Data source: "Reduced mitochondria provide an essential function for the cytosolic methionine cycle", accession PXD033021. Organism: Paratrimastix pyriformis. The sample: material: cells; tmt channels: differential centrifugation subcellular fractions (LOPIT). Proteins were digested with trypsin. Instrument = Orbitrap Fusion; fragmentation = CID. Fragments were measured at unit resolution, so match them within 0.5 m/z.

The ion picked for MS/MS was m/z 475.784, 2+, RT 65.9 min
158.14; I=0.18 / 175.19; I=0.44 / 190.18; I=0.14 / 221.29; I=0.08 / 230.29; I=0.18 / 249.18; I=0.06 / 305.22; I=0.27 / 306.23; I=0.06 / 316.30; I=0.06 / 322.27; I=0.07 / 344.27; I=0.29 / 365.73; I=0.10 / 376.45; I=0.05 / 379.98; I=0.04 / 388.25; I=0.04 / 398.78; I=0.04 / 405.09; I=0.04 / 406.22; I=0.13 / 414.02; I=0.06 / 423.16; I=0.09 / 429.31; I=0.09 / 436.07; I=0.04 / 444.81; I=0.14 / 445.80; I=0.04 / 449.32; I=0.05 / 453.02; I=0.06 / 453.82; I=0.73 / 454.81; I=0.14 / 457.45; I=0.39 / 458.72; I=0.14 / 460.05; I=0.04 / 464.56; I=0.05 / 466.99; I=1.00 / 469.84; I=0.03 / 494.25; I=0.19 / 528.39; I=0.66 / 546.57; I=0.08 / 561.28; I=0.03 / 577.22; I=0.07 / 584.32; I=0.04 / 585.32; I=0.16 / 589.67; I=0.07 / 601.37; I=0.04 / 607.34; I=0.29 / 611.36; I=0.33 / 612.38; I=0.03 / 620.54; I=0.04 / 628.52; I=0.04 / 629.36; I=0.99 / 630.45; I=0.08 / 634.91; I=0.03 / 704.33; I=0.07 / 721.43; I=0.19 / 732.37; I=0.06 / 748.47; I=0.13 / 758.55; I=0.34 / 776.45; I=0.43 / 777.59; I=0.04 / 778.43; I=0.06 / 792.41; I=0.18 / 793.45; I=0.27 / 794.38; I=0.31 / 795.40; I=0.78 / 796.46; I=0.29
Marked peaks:
y1+ +R: 175.19
y2+ +F: 322.27
y4+ +TA: 494.25
y5+ +L: 607.34
b2+ +(tmt)-GG: 344.27
b3+ +L: 457.45
b5+ +TA: 629.36
b6+ +F: 776.45
y1-NH3+: 158.14
y2-NH3+: 305.22
b5-H2O+: 611.36
a2+: 316.30
a3+: 429.31
a5+: 601.37
a6+: 748.47
p-H2O++: 466.99
b5-H2O+ isotope: 612.38
b5+ isotope: 630.45
b6+ isotope: 777.59
Interpretation: (tmt)-GGLTAFR, 0.70; else (tmt)-GGLATFR, 0.15
These differ by one swap of neighbours.
Observed mass: 949.553 Da